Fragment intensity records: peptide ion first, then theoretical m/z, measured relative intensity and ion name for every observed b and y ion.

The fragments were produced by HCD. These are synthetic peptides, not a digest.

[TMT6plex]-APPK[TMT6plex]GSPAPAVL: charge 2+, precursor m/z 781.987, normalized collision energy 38
(231.170,15) = y2
(301.207,86) = b1
(302.207,7) = y3
(398.260,8) = b2
(399.260,21) = y4
(470.297,1) = y5
(498.816,47) = b6(2+)
(547.342,5) = b7(2+)
(567.350,3) = y6
(582.861,100) = b8(2+)
(583.361,35) = y10(2+)
(631.387,11) = b9(2+)
(631.887,17) = y11(2+)
(666.906,83) = b10(2+)
(716.440,25) = b11(2+)
(852.571,2) = b4
(909.592,3) = b5
(996.624,6) = b6
(1068.661,2) = y9
(1164.714,9) = b8
(1165.714,7) = y10
(1262.767,23) = y11

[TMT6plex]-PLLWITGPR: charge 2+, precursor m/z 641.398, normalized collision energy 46
(175.119,23) = y1
(272.172,34) = y2
(327.223,6) = b1
(329.193,20) = y3
(430.241,13) = y4
(440.307,77) = b2
(543.325,10) = y5
(553.391,100) = b3
(729.404,13) = y6
(739.470,39) = b4
(842.488,12) = y7
(852.555,5) = b5
(953.602,2) = b6
(955.572,5) = y8
(1010.624,1) = b7

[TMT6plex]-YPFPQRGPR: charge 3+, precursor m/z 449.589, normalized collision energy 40
(175.119,13) = y1
(243.151,3) = y4(2+)
(272.172,4) = y2
(329.193,14) = y3
(355.706,10) = y6(2+)
(393.234,100) = b1
(429.241,4) = y7(2+)
(477.767,27) = y8(2+)
(485.294,1) = y4
(490.286,8) = b2
(509.787,1) = b6(2+)
(538.298,1) = b7(2+)
(637.355,18) = b3
(710.406,9) = y6
(857.474,2) = y7
(954.527,5) = y8

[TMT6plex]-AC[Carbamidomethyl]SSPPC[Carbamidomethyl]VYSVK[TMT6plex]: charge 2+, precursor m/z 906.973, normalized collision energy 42
(301.207,66) = b1
(376.276,100) = y1
(461.238,64) = b2
(475.344,34) = y2
(548.270,71) = b3
(562.376,52) = y3
(589.826,8) = y8(2+)
(635.302,99) = b4
(725.440,41) = y4
(732.355,3) = b5
(824.508,12) = y5
(984.539,7) = y6
(989.438,17) = b7
(1081.591,15) = y7
(1088.507,10) = b8
(1178.644,22) = y8
(1251.570,4) = b9
(1265.676,2) = y9
(1338.602,2) = b10

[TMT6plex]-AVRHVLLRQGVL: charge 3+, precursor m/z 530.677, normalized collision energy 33
(132.102,50) = y1
(278.692,100) = b3(2+)
(347.222,17) = b4(2+)
(396.756,17) = b5(2+)
(453.298,17) = b6(2+)
(509.840,17) = b7(2+)
(517.827,67) = y9(2+)
(556.377,50) = b3
(587.890,17) = b8(2+)
(685.436,33) = y6
(798.520,67) = y7
(897.588,33) = y8
(1034.647,33) = y9

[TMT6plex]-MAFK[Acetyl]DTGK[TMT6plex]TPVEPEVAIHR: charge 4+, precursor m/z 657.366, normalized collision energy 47
(175.119,100) = y1
(248.653,3) = y4(2+)
(312.178,33) = y2
(361.211,72) = b1
(375.215,2) = b4(2+)
(411.235,5) = y7(2+)
(425.262,21) = y3
(432.248,89) = b2
(496.299,54) = y4
(579.316,50) = b3
(595.367,57) = y5
(690.391,18) = b8(2+)
(724.410,32) = y6
(732.406,15) = y17(3+)
(740.915,8) = b9(2+)
(749.422,12) = b4
(821.463,55) = y7
(864.449,22) = b5
(950.505,4) = y8
(1022.518,3) = b7
(1146.627,3) = y10

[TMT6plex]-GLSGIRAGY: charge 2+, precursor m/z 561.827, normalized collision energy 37
(182.081,30) = y1
(239.103,24) = y2
(287.192,18) = b1
(310.140,4) = y3
(400.276,18) = b2
(407.261,42) = b6(2+)
(442.779,5) = b7(2+)
(466.241,6) = y4
(471.290,13) = b8(2+)
(487.308,21) = b3
(544.329,100) = b4
(579.325,2) = y5
(636.346,8) = y6
(657.413,36) = b5
(723.378,21) = y7
(836.462,10) = y8

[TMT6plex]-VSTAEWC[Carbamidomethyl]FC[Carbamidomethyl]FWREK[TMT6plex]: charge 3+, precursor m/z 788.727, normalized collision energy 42
(329.239,71) = b1
(331.213,6) = y3(2+)
(376.276,100) = y1
(416.271,27) = b2
(424.253,7) = y4(2+)
(505.318,47) = y2
(517.318,36) = b3
(588.355,43) = b4
(651.337,4) = y7(2+)
(661.419,7) = y3
(717.398,93) = b5
(824.392,11) = y9(2+)
(847.499,9) = y4
(903.477,23) = b6
(994.567,6) = y5
(1018.471,7) = y13(2+)
(1063.508,10) = b7
(1154.598,8) = y6
(1461.697,7) = y8

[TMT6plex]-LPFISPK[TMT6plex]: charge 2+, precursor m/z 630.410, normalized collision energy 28
(343.254,100) = b1
(376.276,2) = y1
(459.287,7) = y6(2+)
(473.328,13) = y2
(560.361,9) = y3
(587.375,1) = b3
(673.445,2) = y4
(700.460,2) = b4
(787.492,1) = b5
(917.566,10) = y6

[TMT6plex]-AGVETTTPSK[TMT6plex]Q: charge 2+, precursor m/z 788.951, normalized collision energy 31
(301.207,2) = b1
(457.297,2) = b3
(586.340,2) = b4
(688.419,4) = y4
(715.916,2) = b10(2+)
(788.435,1) = b6
(789.467,100) = y5
(889.483,1) = b7
(890.514,1) = y6

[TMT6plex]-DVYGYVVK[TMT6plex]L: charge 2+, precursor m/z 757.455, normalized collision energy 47
(345.197,100) = b1
(444.266,29) = b2
(489.360,14) = y2
(588.428,7) = y3
(607.329,15) = b3
(664.350,33) = b4
(687.497,3) = y4
(827.414,20) = b5
(907.581,1) = y6
(926.482,6) = b6
(1025.551,2) = b7

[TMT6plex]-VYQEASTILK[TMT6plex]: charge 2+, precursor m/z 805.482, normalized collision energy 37
(329.239,100) = b1
(376.276,84) = y1
(489.360,58) = y2
(492.302,44) = b2
(602.444,24) = y3
(620.361,37) = b3
(703.492,19) = y4
(749.403,48) = b4
(790.524,27) = y5
(820.440,30) = b5
(861.561,28) = y6
(907.472,22) = b6
(1008.520,24) = b7
(1118.662,11) = y8
(1121.604,14) = b8
(1234.688,11) = b9
(1281.725,22) = y9

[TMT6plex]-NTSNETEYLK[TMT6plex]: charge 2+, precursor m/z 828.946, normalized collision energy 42
(344.213,75) = b1
(376.276,100) = y1
(445.261,30) = b2
(489.360,39) = y2
(532.293,22) = b3
(646.336,34) = b4
(652.423,33) = y3
(775.378,36) = b5
(781.466,14) = y4
(876.426,25) = b6
(882.513,15) = y5
(1005.469,32) = b7
(1011.556,6) = y6
(1168.532,17) = b8